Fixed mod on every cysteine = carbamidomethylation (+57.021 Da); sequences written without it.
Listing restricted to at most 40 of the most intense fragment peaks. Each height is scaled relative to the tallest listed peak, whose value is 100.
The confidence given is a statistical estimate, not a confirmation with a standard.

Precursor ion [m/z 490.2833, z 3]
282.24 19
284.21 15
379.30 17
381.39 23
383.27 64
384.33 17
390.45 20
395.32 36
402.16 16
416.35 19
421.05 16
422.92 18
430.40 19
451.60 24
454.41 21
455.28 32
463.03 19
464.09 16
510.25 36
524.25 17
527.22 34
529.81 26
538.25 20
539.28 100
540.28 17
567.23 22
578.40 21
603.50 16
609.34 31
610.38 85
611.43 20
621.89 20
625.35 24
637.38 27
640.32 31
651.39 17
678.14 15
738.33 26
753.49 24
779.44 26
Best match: LK(+8.01)EVFSM(+15.99)AGVVVR(+10.01) 99%
Theoretical neutral mass: 1467.8238 Da | Precursor error: +2.9 ppm | Backbone bonds with an ion: 5 of 12 | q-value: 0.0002 | From protein: Heterogeneous nuclear ribonucleoprotein M (HNRNPM, P52272) | Residues: 220-232 | Species: Homo sapiens | Neutral mass: 1467.828 Da | Order not fixed by the main ion series: L1-F5, S6-M7, G9-V10, V12-R13
Peaks accounted for: y5 at 539.28, y6 or y11++ at 610.38, y3 at 383.27, b5 at 625.35, b7++ at 430.40, y8++ at 422.92, y3 isotope at 384.33, y5 isotope at 540.28, b3 or y7++ at 379.30, y2 at 284.21

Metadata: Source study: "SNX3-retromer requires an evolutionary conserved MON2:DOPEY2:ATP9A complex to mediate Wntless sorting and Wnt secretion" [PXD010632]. Species sampled: Homo sapiens. Digestion: trypsin. Fragmentation was carried out by CID, with LTQ Orbitrap Velos as the instrument. Low-resolution MS/MS; allow 0.5 m/z on fragment masses.